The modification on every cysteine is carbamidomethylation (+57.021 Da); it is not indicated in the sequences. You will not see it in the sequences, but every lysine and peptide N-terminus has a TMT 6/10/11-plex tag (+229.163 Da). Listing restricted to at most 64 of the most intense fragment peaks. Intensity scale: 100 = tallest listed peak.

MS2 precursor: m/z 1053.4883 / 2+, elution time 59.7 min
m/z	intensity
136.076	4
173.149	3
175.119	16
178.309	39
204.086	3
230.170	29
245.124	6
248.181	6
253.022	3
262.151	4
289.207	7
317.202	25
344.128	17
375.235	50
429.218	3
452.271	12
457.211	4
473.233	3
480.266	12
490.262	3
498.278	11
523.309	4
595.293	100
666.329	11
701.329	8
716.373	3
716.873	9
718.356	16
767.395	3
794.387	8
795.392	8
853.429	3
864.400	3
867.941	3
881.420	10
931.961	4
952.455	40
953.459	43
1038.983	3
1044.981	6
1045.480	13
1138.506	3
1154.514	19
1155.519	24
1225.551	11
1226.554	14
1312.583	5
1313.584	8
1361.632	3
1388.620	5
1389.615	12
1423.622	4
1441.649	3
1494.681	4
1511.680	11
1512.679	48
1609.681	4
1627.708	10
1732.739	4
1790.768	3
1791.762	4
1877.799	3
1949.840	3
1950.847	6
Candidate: SYN(+0.98)AQSASDAYPMDISR
Posterior probability: 0.99
Modified residues: deamidation on N3; Calculated monoisotopic mass: 2104.9574 Da; Precursor mass error: +2.2 ppm; Explained intensity: 71%; Cleavages seen: 14 of 16; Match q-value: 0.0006; Measured neutral mass: 2104.962 Da
Ions assigned:
immonium Y: 136.08
y1: 175.12
intact tag: 230.17
y2-NH3: 245.12
y2: 262.15
a1: 289.21
b1: 317.20
int PMD: 344.13
y3: 375.24
a2: 452.27
int PMDI: 457.21
y4-NH3: 473.23
b2: 480.27
y4: 490.26
b3: 595.29
b4: 666.33
y6-NH3: 701.33
y6: 718.36
b5: 794.39
a6: 853.43
b6-NH3: 864.40
b6: 881.42
b7: 952.46
b7 isotope: 953.46
precursor-NH3^2+: 1044.98
precursor-NH3^2+ isotope: 1045.48
b9: 1154.51
b9 isotope: 1155.52
b10: 1225.55
b10 isotope: 1226.55
y12: 1312.58
b11: 1388.62
y13-NH3: 1423.62
y14: 1511.68
y15-NH3: 1609.68

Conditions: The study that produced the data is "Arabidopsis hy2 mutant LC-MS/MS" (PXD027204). Sampled organism(s): Arabidopsis thaliana. The proteins had been digested by trypsin. Measured on Orbitrap Fusion Lumos (HCD).